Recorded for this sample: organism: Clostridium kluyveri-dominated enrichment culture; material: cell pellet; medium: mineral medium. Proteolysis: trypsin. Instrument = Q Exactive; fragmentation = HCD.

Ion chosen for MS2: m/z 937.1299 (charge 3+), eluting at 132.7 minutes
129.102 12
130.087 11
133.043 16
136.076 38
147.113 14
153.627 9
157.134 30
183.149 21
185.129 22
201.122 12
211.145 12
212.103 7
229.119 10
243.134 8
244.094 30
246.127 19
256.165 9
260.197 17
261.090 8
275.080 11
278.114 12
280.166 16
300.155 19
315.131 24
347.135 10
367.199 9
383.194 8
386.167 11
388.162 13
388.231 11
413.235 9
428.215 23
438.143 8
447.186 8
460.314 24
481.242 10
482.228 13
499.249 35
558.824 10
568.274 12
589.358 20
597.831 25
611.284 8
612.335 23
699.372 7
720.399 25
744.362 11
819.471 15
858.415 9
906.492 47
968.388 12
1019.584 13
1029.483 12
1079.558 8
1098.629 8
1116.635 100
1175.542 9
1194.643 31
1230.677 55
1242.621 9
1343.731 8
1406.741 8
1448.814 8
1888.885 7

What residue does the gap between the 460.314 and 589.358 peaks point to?
The match is glutamate (E): gap 129.044, residue mass 129.043.

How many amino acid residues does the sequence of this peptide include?
Number of residues: 25.

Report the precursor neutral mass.
2808.368 Da = 3 × (m/z − 1.00728).

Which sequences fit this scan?
1) ALDQALSNSEYNC[+57.0215]INPLSVMESLIK, probability 0.99

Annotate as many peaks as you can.
129.10 → y1-H2O
130.09 → y1-NH3
133.04 → imm C(cam)
136.08 → imm Y
147.11 → y1
157.13 → a2
183.15 → int. PL-CO
185.13 → b2
201.12 → int. LS
211.15 → int. PL
212.10 → int. NP
229.12 → int. LD
244.09 → int. DQ
260.20 → y2
261.09 → int. ME
275.08 → int. NC[+57.0215]
278.11 → int. YN
300.16 → b3
315.13 → int. DQA
428.22 → b4
438.14 → int. YNC[+57.0215]
460.31 → y4
481.24 → b5-H2O
482.23 → b5-NH3
499.25 → b5
558.82 → y10++
589.36 → y5
612.34 → b6
699.37 → b7
720.40 → y6
819.47 → y7
906.49 → y8
1019.58 → y9
1029.48 → b10
1098.63 → y10-H2O
1116.64 → y10
1230.68 → y11